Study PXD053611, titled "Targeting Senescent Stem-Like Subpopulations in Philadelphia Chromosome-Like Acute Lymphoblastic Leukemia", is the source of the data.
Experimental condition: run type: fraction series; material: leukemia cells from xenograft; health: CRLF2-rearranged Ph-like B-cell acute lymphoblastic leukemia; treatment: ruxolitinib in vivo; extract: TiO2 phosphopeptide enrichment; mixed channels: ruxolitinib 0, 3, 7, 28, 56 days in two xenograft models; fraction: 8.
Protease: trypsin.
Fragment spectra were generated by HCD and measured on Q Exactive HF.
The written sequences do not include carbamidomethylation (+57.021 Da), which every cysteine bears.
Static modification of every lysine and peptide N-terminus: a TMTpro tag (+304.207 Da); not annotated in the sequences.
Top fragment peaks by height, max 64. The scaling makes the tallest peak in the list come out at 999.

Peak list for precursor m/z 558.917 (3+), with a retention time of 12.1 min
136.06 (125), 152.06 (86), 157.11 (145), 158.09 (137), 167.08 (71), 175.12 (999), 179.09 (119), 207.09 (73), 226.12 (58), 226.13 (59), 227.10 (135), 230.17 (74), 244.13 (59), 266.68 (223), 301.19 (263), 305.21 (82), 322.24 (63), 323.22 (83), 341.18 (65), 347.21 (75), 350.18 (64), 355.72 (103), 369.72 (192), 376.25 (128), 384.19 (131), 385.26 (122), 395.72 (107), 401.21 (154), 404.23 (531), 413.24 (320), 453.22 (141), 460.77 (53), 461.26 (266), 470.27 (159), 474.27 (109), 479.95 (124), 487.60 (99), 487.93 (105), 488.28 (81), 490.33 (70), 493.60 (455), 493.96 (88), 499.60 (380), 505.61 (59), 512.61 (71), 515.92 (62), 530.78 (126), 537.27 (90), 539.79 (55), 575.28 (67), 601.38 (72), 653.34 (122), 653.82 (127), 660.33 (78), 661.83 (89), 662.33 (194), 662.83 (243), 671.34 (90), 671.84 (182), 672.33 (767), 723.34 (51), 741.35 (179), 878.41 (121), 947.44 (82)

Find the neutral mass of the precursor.
1673.729 Da = 3 × (m/z − 1.00728).

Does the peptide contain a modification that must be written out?
Yes, the peptide bears phosphorylation on S3 and phosphorylation on S5.

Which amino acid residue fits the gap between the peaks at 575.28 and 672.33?
The gap comes to 97.05. The residue that fits is proline (P), residue mass 97.05.

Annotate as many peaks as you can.
157.11: y1-H2O
158.09: y1-NH3
175.12: y1
266.68: b2++
301.19: b3-H3PO4++
305.21: intact tag
350.18: b3++
369.72: b4-H3PO4++
376.25: b1
384.19: y3-NH3
401.21: y3
453.22: b5-H3PO4++
575.28: y5
601.38: b3-H3PO4
672.33: y6
741.35: y7-H3PO4
878.41: y8-H3PO4

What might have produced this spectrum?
{"ARS(ph)HS(ph)PSSPER": "99%"}

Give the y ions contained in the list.
y1, y3, y5 and y6.